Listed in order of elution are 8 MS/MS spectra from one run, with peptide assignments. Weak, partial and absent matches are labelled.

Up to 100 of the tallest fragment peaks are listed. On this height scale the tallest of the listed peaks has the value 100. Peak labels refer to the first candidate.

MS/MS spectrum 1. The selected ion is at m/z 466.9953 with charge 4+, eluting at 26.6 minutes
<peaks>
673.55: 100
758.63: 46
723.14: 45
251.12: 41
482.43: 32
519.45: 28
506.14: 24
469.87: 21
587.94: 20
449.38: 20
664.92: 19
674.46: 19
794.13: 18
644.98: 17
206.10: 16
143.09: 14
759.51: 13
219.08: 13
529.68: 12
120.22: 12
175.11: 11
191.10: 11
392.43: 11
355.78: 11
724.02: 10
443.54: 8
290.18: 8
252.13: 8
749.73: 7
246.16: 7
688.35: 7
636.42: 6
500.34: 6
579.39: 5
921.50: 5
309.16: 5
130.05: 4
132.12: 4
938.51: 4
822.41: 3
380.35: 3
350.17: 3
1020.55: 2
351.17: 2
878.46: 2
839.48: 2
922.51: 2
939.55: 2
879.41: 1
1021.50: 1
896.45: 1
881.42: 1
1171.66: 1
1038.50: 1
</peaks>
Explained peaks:
  246.16 y2
  519.45 y4
  723.14 y13 2+
  482.43 y13 3+
  758.63 y14 2+
  506.14 y14 3+
  350.17 b3
  443.54 b8 2+
  673.55 b13 2+
  130.05 y1-NH3
  938.51 b9-H2O
  469.87 b9-H2O 2+
  664.92 b13-H2O 2+
  939.55 b9-H2O iso1
Assignment: HDPAPRNPAPHGVSWVK (moderate, 75%)
Neutral mass: 1863.952 Da

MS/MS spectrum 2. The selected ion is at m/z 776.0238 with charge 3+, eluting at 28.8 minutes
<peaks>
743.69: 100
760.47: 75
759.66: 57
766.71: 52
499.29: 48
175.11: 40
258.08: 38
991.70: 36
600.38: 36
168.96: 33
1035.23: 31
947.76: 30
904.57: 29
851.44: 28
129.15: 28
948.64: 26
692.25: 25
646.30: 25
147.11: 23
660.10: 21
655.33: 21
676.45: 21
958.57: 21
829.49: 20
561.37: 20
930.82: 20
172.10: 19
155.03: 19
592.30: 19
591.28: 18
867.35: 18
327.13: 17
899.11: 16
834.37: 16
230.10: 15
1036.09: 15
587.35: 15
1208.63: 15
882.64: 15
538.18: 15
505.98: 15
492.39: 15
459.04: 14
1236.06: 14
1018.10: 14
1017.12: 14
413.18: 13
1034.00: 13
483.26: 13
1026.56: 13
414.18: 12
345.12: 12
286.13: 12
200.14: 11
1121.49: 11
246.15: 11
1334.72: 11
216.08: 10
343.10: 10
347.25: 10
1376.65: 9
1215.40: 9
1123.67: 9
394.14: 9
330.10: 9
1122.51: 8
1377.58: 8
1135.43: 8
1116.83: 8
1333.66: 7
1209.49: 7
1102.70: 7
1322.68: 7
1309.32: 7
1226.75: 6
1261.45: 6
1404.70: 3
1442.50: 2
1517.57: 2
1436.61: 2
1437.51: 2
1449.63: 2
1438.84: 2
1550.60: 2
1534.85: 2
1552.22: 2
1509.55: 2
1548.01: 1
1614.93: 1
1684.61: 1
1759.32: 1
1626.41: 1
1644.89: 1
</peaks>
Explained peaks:
  175.11 y1
  499.29 y4
  600.38 y5
  829.49 y7
  958.57 y8
  1121.49 y9
  561.37 y9 2+
  1208.63 y10
  1322.68 y11
  1436.61 y12
  904.57 y15 2+
  947.76 y16 2+
  991.70 y17 2+
  1035.23 y18 2+
  258.08 b3
  345.12 b4
  168.96 b2-H2O
  327.13 b4-H2O
  230.10 a3
  1122.51 y9 iso1
  1209.49 y10 iso1
  1437.51 y12 iso1
Assignment: [+42.0106]-SGASSSEQNNNSYETKTPNLR (very strong, 99%)
Formula: C93H148N30O40
Error: +1.1 ppm
Protein's organism: Homo sapiens
Neutral mass: 2325.050 Da

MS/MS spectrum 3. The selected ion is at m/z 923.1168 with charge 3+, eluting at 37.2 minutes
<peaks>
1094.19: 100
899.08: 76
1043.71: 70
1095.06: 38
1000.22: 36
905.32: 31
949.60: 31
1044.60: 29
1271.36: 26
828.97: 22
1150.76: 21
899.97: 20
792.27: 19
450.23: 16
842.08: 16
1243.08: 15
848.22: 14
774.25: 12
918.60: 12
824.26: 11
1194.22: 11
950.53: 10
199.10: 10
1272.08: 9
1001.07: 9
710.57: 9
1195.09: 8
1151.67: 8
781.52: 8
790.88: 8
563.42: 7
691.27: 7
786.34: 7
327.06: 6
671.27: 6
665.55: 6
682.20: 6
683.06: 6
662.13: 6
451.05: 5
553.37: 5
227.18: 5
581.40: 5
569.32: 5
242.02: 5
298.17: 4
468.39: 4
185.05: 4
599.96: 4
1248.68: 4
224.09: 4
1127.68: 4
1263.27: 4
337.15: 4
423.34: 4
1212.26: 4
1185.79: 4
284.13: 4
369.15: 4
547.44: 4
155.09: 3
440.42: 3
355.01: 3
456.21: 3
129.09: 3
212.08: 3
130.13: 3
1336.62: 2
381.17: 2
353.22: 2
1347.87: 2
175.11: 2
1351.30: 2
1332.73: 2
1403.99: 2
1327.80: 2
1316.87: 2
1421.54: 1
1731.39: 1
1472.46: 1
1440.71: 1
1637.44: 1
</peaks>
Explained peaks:
  450.23 y4
  899.08 y19 2+
  949.60 y20 2+
  1000.22 y21 2+
  1043.71 y22 2+
  1094.19 y23 2+
  1194.22 y25 2+
  828.97 y26 3+
  1271.36 y27 2+
  848.22 y27 3+
  227.18 b2
  284.13 b3
  381.17 b4
  468.39 b5
  581.40 b6
  563.42 b6-H2O
  199.10 a2
  353.22 a4
  553.37 a6
  1150.76 y24 2+ or b25-H2O 2+
  451.05 y4 iso1
Assignment: LLGPSLTSTTPASSSSGSSSRGPSDTSSR (strong, 90%)
Formula: C110H187N35O48
Error: +0.6 ppm
Protein's organism: Homo sapiens
Neutral mass: 2766.329 Da

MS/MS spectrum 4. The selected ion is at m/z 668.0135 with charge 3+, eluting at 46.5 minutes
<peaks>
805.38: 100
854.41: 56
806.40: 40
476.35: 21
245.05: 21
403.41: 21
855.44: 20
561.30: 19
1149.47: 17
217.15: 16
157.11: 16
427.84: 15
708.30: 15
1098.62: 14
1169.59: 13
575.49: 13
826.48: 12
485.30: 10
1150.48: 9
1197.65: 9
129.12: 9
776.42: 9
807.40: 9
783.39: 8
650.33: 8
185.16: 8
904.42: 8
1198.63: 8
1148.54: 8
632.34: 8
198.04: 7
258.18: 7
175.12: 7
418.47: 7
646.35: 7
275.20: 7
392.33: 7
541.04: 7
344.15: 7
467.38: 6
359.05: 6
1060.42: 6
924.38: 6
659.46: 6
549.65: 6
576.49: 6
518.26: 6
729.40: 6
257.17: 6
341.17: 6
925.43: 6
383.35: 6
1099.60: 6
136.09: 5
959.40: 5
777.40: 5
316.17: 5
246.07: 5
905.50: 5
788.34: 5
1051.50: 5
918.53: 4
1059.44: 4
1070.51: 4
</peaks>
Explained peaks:
  175.12 y1
  561.30 y6
  708.30 y7
  805.38 y8
  403.41 y8 2+
  904.42 y9
  1051.50 y10
  1148.54 y11
  783.39 b8
  392.33 b8 2+
  854.41 b9
  427.84 b9 2+
  476.35 b10 2+
  1098.62 b11
  1197.65 b12
  157.11 y1-H2O
  788.34 y8-NH3
  198.04 b2-H2O
  467.38 b10-H2O 2+
  826.48 a9
  806.40 y8 iso1
  855.44 b9 iso1
  1099.60 b11 iso1
  1198.63 b12 iso1
Assignment: QSTRAPAAAPFVPFSGGGQR (strong, 90%)
Formula: C88H136N28O26
Error: +0.3 ppm
Protein's organism: Homo sapiens
Neutral mass: 2001.019 Da

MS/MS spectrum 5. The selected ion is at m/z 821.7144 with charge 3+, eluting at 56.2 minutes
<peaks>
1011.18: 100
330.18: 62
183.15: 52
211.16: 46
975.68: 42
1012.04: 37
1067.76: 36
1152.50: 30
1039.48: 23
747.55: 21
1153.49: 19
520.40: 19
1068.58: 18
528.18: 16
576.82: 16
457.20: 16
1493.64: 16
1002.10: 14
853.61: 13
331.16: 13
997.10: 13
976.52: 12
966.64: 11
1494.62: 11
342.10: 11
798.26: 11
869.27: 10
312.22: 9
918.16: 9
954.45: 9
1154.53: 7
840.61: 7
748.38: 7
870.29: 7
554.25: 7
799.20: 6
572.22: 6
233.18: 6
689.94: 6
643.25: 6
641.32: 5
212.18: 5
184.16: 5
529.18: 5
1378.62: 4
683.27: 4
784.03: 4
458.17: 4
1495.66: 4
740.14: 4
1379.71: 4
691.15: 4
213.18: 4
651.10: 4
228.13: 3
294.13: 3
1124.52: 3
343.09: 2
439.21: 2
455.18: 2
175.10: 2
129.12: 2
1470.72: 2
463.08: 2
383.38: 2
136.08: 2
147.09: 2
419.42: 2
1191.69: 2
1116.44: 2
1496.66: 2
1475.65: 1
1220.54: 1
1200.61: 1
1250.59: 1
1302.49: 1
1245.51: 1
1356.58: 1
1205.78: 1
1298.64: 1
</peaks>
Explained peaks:
  233.18 y2
  330.18 y3
  294.13 b2
  183.15 b3 2+
  419.42 b9 2+
  1039.48 b11
  520.40 b11 2+
  1152.50 b12
  576.82 b12 2+
  1378.62 b14
  689.94 b14 2+
  1493.64 b15
  747.55 b15 2+
  853.61 b17 2+
  918.16 b18 2+
  975.68 b19 2+
  1011.18 b20 2+
  1067.76 b21 2+
  312.22 y3-H2O
  966.64 b19-H2O 2+
  1002.10 b20-H2O 2+
  1153.49 b12 iso1
  1379.71 b14 iso1
  1494.62 b15 iso1
Assignment: HRATGEGGASDLPEDPDEDAIPIT (very strong, 99%)
Formula: C102H159N29O42
Error: +0.7 ppm
Protein's organism: Homo sapiens
Neutral mass: 2462.121 Da

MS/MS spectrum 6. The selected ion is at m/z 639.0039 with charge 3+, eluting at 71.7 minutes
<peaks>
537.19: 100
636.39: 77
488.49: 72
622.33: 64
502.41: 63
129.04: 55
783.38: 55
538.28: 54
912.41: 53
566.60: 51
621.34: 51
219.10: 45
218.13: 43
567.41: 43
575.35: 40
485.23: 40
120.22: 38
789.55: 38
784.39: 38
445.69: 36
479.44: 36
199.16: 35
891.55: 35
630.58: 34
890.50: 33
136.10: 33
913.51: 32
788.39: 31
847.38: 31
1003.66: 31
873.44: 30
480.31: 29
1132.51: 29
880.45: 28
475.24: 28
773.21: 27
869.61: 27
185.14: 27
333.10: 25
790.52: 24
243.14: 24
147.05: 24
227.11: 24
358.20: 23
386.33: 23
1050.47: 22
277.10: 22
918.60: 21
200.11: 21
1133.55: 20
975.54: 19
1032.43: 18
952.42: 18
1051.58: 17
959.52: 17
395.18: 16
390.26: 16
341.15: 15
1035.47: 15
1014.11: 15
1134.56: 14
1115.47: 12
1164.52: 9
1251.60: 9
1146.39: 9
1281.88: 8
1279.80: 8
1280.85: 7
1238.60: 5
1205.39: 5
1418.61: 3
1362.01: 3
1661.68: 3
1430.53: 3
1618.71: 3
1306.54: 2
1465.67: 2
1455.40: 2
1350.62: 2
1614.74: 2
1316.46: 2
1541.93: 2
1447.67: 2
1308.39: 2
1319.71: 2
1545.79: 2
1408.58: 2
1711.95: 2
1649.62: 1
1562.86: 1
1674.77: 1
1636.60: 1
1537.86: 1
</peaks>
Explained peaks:
  147.05 y1
  218.13 y2
  333.10 y3
  537.19 y5
  636.39 y6
  783.38 y7
  912.41 y8
  621.34 y11 2+
  789.55 b6
  395.18 b6 2+
  890.50 b7
  445.69 b7 2+
  1003.66 b8
  502.41 b8 2+
  1132.51 b9
  479.44 b12 3+
  129.04 y1-H2O
  386.33 b6-H2O 2+
  873.44 b7-NH3
  1418.61 b12-NH3
  566.60 b9 2+ or b14 3+
  120.22 imm(F)
  790.52 b6 iso1
  913.51 y8 iso1
  1133.55 b9 iso1
Assignment: KLRFEDTLEFVGFDAK (very strong, 99%)
Formula: C89H135N21O26
Error: +0.6 ppm
Protein's organism: Homo sapiens
Neutral mass: 1913.990 Da

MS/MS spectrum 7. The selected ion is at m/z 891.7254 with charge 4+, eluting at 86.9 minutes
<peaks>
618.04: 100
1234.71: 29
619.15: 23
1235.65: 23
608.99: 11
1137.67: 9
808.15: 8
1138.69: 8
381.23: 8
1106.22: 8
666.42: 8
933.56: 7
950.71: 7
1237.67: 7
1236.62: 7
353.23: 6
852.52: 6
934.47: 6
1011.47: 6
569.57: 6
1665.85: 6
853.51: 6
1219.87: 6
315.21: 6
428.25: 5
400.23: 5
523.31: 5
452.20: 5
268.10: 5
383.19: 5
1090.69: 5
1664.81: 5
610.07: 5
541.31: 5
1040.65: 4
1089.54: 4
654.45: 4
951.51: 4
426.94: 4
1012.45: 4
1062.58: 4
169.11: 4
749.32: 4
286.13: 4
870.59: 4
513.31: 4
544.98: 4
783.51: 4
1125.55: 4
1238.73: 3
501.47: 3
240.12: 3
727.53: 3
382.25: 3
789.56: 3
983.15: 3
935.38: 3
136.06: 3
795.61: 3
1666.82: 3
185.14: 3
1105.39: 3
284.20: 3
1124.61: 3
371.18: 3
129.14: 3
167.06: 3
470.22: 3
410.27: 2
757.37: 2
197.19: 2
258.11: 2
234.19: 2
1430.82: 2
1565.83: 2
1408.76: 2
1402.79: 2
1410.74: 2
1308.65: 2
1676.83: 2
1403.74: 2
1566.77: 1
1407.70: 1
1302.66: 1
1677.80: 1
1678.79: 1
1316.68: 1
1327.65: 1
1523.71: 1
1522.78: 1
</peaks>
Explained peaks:
  234.19 y2
  371.18 y3
  852.52 y8
  1040.65 y10
  1137.67 y11
  1234.71 y12
  618.04 y12 2+
  1430.82 y14
  808.15 y16 2+
  950.71 y19 2+
  258.11 b3
  315.21 b4
  428.25 b5
  541.31 b6
  654.45 b7
  1402.79 b14
  1565.83 b15
  783.51 b15 2+
  1664.81 b16
  1665.85 b33 2+
  129.14 y1-H2O
  353.23 y3-H2O
  608.99 y12-H2O 2+
  240.12 b3-H2O
  410.27 b5-H2O
  523.31 b6-H2O
  136.06 imm(Y)
  1138.69 y11 iso1
  1235.65 y12 iso1
  1403.74 b14 iso1
  1566.77 b15 iso1
Assignment: GSLGILLGGDYRAEYVPSTPSPVPPSTPLLSAHSK (very strong, 99%)
Formula: C161H255N41O50
Error: +1.5 ppm
Protein's organism: Homo sapiens
Neutral mass: 3562.872 Da

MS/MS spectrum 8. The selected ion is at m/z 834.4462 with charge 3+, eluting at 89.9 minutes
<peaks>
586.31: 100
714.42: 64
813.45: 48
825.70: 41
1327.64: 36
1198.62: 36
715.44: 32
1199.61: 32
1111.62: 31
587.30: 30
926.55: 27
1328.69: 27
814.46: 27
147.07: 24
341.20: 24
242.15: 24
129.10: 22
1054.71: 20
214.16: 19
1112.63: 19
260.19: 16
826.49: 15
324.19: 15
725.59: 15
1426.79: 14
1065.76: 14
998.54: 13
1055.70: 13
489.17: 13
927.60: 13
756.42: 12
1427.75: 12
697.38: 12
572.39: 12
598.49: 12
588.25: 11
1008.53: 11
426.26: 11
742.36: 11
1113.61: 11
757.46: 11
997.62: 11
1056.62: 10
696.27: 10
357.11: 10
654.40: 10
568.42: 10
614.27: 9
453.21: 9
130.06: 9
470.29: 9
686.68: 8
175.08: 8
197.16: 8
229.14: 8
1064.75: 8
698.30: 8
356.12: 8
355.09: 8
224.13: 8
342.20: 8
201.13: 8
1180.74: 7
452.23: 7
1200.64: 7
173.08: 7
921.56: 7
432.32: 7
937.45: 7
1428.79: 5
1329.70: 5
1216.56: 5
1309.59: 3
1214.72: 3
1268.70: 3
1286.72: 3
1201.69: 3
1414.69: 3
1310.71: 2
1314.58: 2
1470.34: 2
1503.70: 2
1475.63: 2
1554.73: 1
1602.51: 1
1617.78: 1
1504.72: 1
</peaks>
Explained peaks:
  147.07 y1
  260.19 y2
  572.39 y5
  756.42 y7
  998.54 y9
  1214.72 y11
  1414.69 y13
  201.13 b2
  598.49 b6
  1216.56 b12
  1503.70 b15
  1617.78 b16
  129.10 y1-H2O
  355.09 y3-H2O
  356.12 y3-NH3
  1268.70 y12-NH3
  1198.62 b12-H2O
  173.08 a2
  242.15 y2-H2O or b5 2+
  426.26 y4-H2O or b9-H2O 2+
  1199.61 b12-H2O iso1
  1504.72 b15 iso1
Assignment: TVKGPDGLTAFEATDNQAIKALLQ (very strong, 99%)
Formula: C110H181N29O37
Error: -0.2 ppm
Protein's organism: Homo sapiens
Neutral mass: 2500.317 Da

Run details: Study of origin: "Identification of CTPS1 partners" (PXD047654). The sample material stems from Homo sapiens. Sample details: strain: HEK293T; material: cells; extract: GFP-Trap immunoprecipitate, on-bead tryptic digest. The digestion used trypsin. The fragmentation method was HCD, and the measurements were made on Orbitrap Fusion. Fragment masses are of low resolution, good to about 0.5 m/z.